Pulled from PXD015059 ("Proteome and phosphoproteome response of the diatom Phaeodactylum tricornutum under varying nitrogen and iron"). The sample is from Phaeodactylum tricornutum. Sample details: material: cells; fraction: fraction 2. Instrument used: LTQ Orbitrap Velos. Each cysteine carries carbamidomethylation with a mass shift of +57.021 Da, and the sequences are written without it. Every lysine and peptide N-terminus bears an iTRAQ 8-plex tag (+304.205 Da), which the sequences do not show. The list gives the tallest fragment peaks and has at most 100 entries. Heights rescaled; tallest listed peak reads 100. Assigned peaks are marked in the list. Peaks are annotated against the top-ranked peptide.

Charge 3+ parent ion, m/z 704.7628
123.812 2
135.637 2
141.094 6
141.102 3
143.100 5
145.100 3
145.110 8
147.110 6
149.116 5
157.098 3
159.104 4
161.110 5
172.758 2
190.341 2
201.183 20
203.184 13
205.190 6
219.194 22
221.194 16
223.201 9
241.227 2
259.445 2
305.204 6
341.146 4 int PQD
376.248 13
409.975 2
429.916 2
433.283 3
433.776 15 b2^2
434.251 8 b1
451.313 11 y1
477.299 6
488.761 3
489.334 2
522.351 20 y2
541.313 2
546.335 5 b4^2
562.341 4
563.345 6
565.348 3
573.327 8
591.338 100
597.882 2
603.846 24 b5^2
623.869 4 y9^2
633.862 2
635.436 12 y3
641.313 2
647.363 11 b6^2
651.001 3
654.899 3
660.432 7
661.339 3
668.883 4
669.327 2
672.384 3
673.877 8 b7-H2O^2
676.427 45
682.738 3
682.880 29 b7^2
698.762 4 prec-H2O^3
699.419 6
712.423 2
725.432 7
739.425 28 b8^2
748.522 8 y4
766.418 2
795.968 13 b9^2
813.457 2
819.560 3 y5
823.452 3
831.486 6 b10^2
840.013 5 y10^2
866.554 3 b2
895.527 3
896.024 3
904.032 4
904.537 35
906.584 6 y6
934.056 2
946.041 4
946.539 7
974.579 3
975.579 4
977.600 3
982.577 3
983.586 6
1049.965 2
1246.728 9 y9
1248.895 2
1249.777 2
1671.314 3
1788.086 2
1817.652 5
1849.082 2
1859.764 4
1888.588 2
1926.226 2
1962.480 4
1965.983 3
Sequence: EKPQDSALIAK (0.99)
Calculated mass: 2111.2718 Da; Measured neutral mass: 2111.267 Da; Stretches of unproven order: P3-Q4